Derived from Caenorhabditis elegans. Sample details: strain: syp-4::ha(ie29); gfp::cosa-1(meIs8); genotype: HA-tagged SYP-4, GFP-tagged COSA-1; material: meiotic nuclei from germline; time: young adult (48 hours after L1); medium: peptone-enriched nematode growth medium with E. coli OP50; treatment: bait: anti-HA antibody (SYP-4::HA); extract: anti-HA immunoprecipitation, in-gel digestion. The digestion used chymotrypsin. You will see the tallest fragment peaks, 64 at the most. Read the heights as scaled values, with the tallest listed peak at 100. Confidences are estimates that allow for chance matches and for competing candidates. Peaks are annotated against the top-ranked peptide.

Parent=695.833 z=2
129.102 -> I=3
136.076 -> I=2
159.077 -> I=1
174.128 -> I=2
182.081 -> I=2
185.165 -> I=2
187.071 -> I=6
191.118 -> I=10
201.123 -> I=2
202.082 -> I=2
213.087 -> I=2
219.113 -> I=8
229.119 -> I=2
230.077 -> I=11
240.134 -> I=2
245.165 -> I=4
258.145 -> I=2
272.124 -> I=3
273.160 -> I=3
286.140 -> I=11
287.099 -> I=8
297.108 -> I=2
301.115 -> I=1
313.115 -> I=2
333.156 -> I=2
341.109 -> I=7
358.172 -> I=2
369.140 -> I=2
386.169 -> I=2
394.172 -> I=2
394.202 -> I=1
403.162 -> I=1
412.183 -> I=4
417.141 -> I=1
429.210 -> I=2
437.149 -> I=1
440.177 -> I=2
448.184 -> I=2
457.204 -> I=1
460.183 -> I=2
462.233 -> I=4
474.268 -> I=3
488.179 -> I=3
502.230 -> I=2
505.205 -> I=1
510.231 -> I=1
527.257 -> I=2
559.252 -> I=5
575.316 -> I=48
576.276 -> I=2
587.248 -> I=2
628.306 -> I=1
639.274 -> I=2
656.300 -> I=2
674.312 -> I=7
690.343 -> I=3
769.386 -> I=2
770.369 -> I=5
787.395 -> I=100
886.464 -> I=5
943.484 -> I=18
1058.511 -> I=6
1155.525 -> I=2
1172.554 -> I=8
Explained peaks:
474.268  y4
575.316  y5
690.343  y6
787.395  y7
394.202  y7++
886.464  y8
943.484  y9
1058.511  y10
1172.554  y11
219.113  b2
333.156  b3
448.184  b4
505.205  b5
769.386  y7-H2O
770.369  y7-NH3
1155.525  y11-NH3
488.179  b5-NH3
587.248  b6-NH3
191.118  a2
159.077  int(TG)
202.082  int(ND-CO)
213.087  int(PD)
230.077  int(ND)
272.124  int(DGV)
287.099  int(NDG)
301.115  int(AND)
386.169  int(NDGV)
527.257  int(PDTGR)
656.300  int(PDTGRE)
Candidate peptides: {"FANDGVPDTGREL": "near certain, 99%"}
Formula: C59H91N17O22
Calculated mass: 1389.6525 Da
Intensity explained: 73%
Bonds covered: 8 of 12
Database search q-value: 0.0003
Organism: Caenorhabditis elegans
Neutral mass: 1389.651 Da
Residues the ladder does not order: F1-A2, G10-L13